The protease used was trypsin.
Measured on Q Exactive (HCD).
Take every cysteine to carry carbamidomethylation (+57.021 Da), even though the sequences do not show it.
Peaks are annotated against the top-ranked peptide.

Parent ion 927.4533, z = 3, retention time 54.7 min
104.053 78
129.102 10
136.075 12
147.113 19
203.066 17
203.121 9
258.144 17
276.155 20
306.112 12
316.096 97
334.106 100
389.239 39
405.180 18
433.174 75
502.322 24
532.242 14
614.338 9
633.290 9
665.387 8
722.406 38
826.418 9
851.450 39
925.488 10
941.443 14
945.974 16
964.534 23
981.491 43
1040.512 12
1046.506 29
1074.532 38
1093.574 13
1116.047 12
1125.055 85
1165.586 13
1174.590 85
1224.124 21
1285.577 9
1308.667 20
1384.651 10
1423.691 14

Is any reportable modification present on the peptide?
No modification to report.

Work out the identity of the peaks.
y1+ = 147.113, y2+ = 276.155, y3+ = 389.239, y4+ = 502.322, y5+ = 665.387, y6+ = 722.406, y7+ = 851.450, y8+ = 964.534, y9+ = 1093.574, y12+ = 1308.667, y13+ = 1423.691, y17++ = 945.974, y18++ = 981.491, y19++ = 1074.532, y20++ = 1125.055, y21++ = 1174.590, y22++ = 1224.124, b2+ = 203.066, b3+ = 334.106, b4+ = 433.174, b5+ = 532.242, b6+ = 633.290, b9+ = 1046.506, y1-H2O+ = 129.102, y2-H2O+ = 258.144, y20-H2O++ = 1116.047, y21-H2O++ = 1165.586, b3-H2O+ = 316.096, a3+ = 306.112, a4+ = 405.180, imm(M) = 104.053, imm(Y) = 136.075

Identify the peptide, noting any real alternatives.
DSMVVTWARPVDDGGTEIEGYILEK
Match probability: 0.99

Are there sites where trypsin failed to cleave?
Zero missed sites.